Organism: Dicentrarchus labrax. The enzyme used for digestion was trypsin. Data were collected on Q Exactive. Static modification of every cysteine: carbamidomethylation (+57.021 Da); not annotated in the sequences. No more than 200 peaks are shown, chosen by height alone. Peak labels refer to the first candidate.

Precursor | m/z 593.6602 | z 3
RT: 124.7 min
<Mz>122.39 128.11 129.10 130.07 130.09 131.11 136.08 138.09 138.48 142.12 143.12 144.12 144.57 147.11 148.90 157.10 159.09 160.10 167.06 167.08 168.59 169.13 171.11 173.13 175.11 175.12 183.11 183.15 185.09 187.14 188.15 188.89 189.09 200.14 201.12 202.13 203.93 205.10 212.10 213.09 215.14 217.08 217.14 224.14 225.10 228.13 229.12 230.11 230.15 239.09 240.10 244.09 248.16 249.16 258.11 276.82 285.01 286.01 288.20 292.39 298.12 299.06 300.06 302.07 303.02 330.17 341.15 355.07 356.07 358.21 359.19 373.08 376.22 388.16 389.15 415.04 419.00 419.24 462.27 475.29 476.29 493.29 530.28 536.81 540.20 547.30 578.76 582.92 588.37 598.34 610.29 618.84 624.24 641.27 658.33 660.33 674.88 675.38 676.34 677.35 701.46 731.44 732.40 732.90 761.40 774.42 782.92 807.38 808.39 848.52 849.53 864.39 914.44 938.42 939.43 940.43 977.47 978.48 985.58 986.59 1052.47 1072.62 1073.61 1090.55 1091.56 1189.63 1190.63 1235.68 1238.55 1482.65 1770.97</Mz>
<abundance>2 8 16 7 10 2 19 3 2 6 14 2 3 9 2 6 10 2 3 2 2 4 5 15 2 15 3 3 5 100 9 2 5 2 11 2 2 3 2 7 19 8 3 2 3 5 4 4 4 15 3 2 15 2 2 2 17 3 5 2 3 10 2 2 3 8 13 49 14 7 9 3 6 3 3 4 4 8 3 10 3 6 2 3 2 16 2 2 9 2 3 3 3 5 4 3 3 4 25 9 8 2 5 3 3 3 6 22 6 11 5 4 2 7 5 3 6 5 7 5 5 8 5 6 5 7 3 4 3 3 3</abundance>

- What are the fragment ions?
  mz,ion
187.14,a2+
215.14,b2+
136.08,imm(Y)
129.10,y1-H2O+
248.16,y2+
848.52,y7+
475.29,y4+
130.09,y1-NH3+
147.11,y1+
359.19,y3-NH3+
188.15,a2+ 13C
588.37,y5+
1072.62,y9+
330.17,int(LTD)
701.46,y6+
358.21,y3-H2O+
985.58,y8+
376.22,y3+
493.29,y8++
782.92,y13++
1073.61,y9+ 13C
849.53,y7+ 13C
732.40,y12++
986.59,y8+ 13C
1235.68,y10+
675.38,y11++ 13C
230.15,y2-H2O+
388.16,int(YSH)
476.29,y4+ 13C
536.81,y9++
732.90,y12++ 13C
674.88,y11++
774.42,y13-NH3++

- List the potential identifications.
  TLTDLYSHFLLVQTK [almost certain]

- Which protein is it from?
  NACHT, LRR and PYD domains-containing protein 12 (A0A8P4JYE6), residues 1095 to 1109; the same sequence is also encoded elsewhere (other genes: 36).

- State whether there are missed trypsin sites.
  No, none.